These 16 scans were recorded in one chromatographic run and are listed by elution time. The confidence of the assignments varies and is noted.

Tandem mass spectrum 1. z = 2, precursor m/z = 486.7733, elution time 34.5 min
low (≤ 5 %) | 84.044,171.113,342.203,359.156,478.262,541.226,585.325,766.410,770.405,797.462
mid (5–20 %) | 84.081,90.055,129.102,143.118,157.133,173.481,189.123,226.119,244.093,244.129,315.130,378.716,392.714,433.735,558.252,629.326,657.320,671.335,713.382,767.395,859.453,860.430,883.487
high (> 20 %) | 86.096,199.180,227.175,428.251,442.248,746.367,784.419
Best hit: LLDKDQAVA 0.99
Annotated peaks:
784.419	b7
86.096	immonium L/I
442.248	b8++
199.180	a2
746.367	y7
227.175	b2
84.081	immonium K-NH3
189.123	y2
392.714	b7++
713.382	b6
90.055	y1
315.130	int DQA
883.487	b8
244.093	int DQ
767.395	b7-NH3
244.129	int DK
433.735	b8-NH3++
859.453	y8
171.113	y2-H2O
84.044	immonium Q-NH3
585.325	b5
766.410	b7-H2O
478.262	precursor-NH3++
342.203	b3
359.156	int DKD

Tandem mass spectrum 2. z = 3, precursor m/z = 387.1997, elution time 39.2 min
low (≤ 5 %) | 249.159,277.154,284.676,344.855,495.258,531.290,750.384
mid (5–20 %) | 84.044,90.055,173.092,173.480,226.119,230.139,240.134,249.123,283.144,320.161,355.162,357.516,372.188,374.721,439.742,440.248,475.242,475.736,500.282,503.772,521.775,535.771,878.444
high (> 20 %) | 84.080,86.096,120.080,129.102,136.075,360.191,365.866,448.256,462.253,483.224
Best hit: KQDKIYFM(+15.99)A 0.98
Annotated peaks:
365.866	precursor-CH4SO+++
84.080	immonium K-NH3
462.253	b7++
120.080	b2-H2O++
136.075	immonium Y
86.096	immonium L/I
483.224	y4-CH4SO
173.092	y2-CH4SO
320.161	y3-CH4SO
535.771	b8++
372.188	b3
355.162	b3-NH3
90.055	y1
240.134	b2-NH3
500.282	b4
84.044	immonium Q-NH3

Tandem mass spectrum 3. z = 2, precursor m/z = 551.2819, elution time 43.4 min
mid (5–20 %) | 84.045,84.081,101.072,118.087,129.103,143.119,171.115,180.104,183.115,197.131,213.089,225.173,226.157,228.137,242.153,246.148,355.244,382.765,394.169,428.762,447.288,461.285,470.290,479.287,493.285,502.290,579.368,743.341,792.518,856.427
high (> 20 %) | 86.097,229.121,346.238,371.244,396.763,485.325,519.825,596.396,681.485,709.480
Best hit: TQQEQQIQV 0.90
Annotated peaks:
86.097	immonium L/I
229.121	y2-NH3
84.045	immonium E-H2O
743.341	b6
101.072	immonium Q
856.427	b7
246.148	y2
213.089	b2-NH3
118.087	y1

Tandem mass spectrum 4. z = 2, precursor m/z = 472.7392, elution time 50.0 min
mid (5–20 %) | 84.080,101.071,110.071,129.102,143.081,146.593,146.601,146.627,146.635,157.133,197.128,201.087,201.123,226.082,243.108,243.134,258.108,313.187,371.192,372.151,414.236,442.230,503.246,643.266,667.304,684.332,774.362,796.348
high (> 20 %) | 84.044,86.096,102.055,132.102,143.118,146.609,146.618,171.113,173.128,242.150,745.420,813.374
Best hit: GLAAENQEL 0.99
Annotated peaks:
86.096	immonium L/I
143.118	a2
132.102	y1
171.113	b2
84.044	immonium E-H2O
813.374	b8
242.150	b3
102.055	immonium E
442.230	b5
243.134	y2-H2O
503.246	y4
684.332	b7
313.187	b4
774.362	y7
243.108	int NQ
796.348	b8-NH3
143.081	int AA
414.236	a5
101.071	immonium Q
371.192	y3-H2O
258.108	int QE
667.304	b7-NH3
201.087	int AE
372.151	int ENQ

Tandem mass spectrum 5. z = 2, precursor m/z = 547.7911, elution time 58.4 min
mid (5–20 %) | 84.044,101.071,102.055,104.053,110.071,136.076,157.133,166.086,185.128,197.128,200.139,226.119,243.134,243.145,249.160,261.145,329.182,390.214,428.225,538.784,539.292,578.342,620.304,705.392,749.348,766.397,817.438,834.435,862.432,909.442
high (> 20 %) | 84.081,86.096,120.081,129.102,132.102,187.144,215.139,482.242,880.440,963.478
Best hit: TLNKFTEEL 0.99
Annotated peaks:
86.096	immonium L/I
187.144	a2
880.440	y7
132.102	y1
215.139	b2
84.081	immonium K-NH3
120.081	immonium F
963.478	b8
482.242	b8++
243.134	y2-H2O
84.044	immonium E-H2O
834.435	b7
197.128	b2-H2O
102.055	immonium E
862.432	y7-H2O
538.784	precursor-H2O++
243.145	int NK
390.214	int NKF
261.145	y2
705.392	b6
766.397	y6
329.182	b3

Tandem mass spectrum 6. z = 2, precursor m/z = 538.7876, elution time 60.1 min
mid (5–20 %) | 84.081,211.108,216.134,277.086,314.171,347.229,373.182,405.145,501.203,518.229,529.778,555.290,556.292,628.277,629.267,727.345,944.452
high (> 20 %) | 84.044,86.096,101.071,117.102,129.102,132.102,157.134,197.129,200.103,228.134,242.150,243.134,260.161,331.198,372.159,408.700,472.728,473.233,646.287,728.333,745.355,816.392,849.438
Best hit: VQMEELSKL 0.90
Annotated peaks:
86.096	immonium L/I
84.044	immonium E-H2O
849.438	y7
101.071	immonium Q
132.102	y1
228.134	b2
211.108	b2-NH3
529.778	precursor-H2O++
347.229	y3
84.081	immonium K-NH3

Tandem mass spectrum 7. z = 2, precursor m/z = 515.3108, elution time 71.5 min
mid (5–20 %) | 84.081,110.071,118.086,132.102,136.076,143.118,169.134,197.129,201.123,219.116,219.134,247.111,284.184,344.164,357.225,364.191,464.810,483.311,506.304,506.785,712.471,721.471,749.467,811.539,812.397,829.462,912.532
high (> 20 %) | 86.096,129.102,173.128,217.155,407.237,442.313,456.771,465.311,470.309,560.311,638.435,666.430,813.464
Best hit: RLSIPVM(+15.99)VV 0.99
Annotated peaks:
813.464	b7
470.309	b4
666.430	b6
407.237	b7++
86.096	immonium L/I
456.771	b8++
638.435	a6
217.155	y2
442.313	a4
560.311	y5
173.128	int LS-CO
284.184	b5++
912.532	b8
118.086	y1
749.467	b7-CH4SO
344.164	int PVM(+15.99)
219.116	int VM(+15.99)-CO
483.311	precursor-CH4SO++
364.191	y3
506.304	precursor-H2O++
357.225	b3
247.111	int VM(+15.99)
201.123	int LS
197.129	int PV
169.134	int PV-CO

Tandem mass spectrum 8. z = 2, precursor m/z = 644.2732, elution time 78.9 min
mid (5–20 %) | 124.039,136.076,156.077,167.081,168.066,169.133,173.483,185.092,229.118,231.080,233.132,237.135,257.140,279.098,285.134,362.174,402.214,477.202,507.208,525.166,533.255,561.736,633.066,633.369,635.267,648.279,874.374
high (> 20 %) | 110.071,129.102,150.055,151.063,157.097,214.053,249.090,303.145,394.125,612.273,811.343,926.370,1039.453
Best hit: TM(+15.99)LDYDMVHF 0.99
Annotated peaks:
110.071	immonium H
1039.453	y8
303.145	y2
249.090	b2
926.370	y7
811.343	y6
394.125	int DYD
612.273	precursor-CH4SO++
185.092	b2-CH4SO
362.174	b3
279.098	int DY
136.076	immonium Y
635.267	precursor-H2O++
285.134	y2-H2O
533.255	y4
648.279	y5
477.202	b4
229.118	int LD
402.214	y3
561.736	b9++
237.135	int VH
507.208	int LDYD
525.166	int DYDM
231.080	b2-H2O

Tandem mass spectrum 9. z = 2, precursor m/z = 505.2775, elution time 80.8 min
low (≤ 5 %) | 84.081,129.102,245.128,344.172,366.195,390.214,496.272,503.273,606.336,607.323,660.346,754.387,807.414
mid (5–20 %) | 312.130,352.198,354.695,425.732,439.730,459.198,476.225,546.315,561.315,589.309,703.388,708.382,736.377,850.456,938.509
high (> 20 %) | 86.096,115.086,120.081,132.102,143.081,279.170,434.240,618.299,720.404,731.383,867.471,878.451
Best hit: AAFGRDLFL 0.99
Annotated peaks:
120.081	immonium F
867.471	y7
878.451	b8
731.383	b7
86.096	immonium L/I
132.102	y1
434.240	y7++
115.086	a2
720.404	y6
618.299	b6
143.081	b2
279.170	y2
439.730	b8++
703.388	a7
850.456	a8
476.225	int FGRD
938.509	y8
496.272	precursor-H2O++
503.273	b5
366.195	b7++

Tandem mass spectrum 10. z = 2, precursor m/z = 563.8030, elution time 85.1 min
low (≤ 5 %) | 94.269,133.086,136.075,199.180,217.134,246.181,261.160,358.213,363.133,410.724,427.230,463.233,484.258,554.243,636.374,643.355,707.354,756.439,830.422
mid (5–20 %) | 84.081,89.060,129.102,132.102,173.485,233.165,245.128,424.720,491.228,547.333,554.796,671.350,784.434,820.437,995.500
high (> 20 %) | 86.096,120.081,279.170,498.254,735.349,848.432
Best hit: KSM(+15.99)GAPFIFI 0.90
Annotated peaks:
120.081	immonium F
848.432	b8
279.170	y2
86.096	immonium L/I
735.349	b7
498.254	b9++
995.500	b9
132.102	y1
491.228	b5
784.434	b8-CH4SO
84.081	immonium K-NH3
424.720	b8++
245.128	int PF
671.350	b7-CH4SO
554.796	precursor-H2O++
820.437	a8
217.134	int PF-CO
427.230	b5-CH4SO
707.354	a7
636.374	y5
261.160	y2-H2O
363.133	int SM(+15.99)GA
358.213	int PFI
463.233	a5
830.422	b8-H2O

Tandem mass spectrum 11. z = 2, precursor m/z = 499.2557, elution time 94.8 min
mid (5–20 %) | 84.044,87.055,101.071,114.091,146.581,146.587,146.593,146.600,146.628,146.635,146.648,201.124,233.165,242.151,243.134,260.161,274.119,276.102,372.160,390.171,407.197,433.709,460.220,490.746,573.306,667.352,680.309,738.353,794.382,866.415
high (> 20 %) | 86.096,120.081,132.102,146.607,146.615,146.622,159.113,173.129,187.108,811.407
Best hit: SVGSFLM(+15.99)QL 0.99
Annotated peaks:
159.113	a2
86.096	immonium L/I
187.108	b2
120.081	immonium F
811.407	y7
132.102	y1
407.197	y3
866.415	b8
794.382	y7-NH3
260.161	y2
242.151	y2-H2O
243.134	y2-NH3
84.044	immonium Q-NH3
738.353	b7
276.102	int M(+15.99)Q
114.091	y1-H2O
101.071	immonium Q
490.746	precursor-NH3++
460.220	b5-H2O
390.171	y3-NH3
667.352	y5
573.306	b6-H2O

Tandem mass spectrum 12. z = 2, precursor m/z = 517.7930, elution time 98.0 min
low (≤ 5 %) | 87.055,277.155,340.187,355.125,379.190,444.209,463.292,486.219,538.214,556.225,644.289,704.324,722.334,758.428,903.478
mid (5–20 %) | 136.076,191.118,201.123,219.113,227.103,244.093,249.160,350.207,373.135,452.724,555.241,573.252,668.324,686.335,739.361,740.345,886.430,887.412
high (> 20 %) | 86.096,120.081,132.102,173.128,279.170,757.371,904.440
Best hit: YIPEITSVL 0.70
Annotated peaks:
86.096	immonium L/I
132.102	y1
136.076	immonium Y
249.160	a2
340.187	int IPE
903.478	b8
758.428	y7
277.155	b2
Likely co-fragmented peptide: SLNEEIAFL (2+, m/z 518.27): b2 201.123, y2 279.170, y3 350.207, b4 444.209, y4 463.292, b5 573.252, b6 686.335, b7 757.371, b8 904.440

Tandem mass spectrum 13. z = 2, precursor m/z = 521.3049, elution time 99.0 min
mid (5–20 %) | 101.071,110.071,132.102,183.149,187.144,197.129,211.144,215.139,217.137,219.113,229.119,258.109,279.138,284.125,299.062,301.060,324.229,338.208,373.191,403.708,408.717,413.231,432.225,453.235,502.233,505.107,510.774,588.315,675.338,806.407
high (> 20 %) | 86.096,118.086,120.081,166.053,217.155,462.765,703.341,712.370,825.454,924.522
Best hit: MLQEPLLVV 0.99
Annotated peaks:
86.096	immonium L/I
825.454	b7
217.155	y2
118.086	y1
924.522	b8
712.370	b6
502.233	b4
211.144	int PL
101.071	immonium Q
183.149	int PL-CO
217.137	a2
258.109	int QE
324.229	int PLL
373.191	b3

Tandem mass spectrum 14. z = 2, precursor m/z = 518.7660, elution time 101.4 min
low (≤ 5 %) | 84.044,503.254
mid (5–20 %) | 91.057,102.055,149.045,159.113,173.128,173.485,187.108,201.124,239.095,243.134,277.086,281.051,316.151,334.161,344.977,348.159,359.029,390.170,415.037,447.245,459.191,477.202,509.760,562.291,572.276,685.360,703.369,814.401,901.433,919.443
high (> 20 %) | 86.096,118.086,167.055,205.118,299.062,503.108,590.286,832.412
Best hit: SIM(+15.99)ELLESV 0.99
Annotated peaks:
205.118	y2
118.086	y1
86.096	immonium L/I
590.286	b5
832.412	b7
390.170	int IM(+15.99)E
173.128	a2
277.086	int M(+15.99)E
703.369	b6
477.202	b4
509.760	precursor-H2O++
919.443	b8
334.161	y3
572.276	b5-H2O
447.245	y4
348.159	b3
102.055	immonium E
201.124	b2
901.433	b8-H2O
459.191	b4-H2O
562.291	a5
316.151	y3-H2O
814.401	b7-H2O
685.360	b6-H2O
187.108	y2-H2O
243.134	int EL
84.044	immonium E-H2O
503.254	int IM(+15.99)EL

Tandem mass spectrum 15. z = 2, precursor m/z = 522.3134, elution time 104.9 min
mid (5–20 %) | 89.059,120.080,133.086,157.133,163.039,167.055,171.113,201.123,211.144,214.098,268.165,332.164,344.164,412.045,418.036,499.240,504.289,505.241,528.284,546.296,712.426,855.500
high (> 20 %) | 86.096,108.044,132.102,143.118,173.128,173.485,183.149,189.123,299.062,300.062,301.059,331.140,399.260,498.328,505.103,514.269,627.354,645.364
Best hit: ALM(+15.99)ITVPIGL 0.99
Annotated peaks:
86.096	immonium L/I
399.260	y4
189.123	y2
627.354	b6-H2O
132.102	y1
645.364	b6
183.149	int PI-CO
173.128	int TV-CO
498.328	y5
546.296	b5
211.144	int PI
855.500	b8
332.164	b3
201.123	int TV
171.113	y2-H2O
528.284	b5-H2O
157.133	a2
268.165	b3-CH4SO

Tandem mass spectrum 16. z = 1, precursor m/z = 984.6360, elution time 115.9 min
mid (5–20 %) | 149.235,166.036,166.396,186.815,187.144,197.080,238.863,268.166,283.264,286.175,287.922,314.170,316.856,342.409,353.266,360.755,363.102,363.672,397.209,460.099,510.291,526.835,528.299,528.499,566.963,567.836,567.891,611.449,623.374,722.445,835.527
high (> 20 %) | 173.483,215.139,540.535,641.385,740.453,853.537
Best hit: TLAELLVLL 0.99
Annotated peaks:
740.453	b7
853.537	b8
215.139	b2
641.385	b6
314.170	int LAE
722.445	b7-H2O
528.299	b5
510.291	b5-H2O
397.209	b4-H2O
835.527	b8-H2O
187.144	a2
286.175	b3
623.374	b6-H2O

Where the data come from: Biological source: Homo sapiens. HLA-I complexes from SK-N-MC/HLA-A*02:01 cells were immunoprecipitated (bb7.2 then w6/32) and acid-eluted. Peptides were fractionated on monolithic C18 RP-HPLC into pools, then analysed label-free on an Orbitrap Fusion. Recorded for this sample: run type: fraction series; strain: SK-N-MC expressing HLA-A*02:01; material: cells; health: Ewing sarcoma; treatment: interferon gamma; dose: 100 IU/mL; time: 24 h; extract: HLA class I peptides (bb7.2 immunoprecipitation); fraction: 1. The spectra come from peptides that were not subjected to protease digestion. Instrument: Orbitrap Fusion (fragmentation by HCD).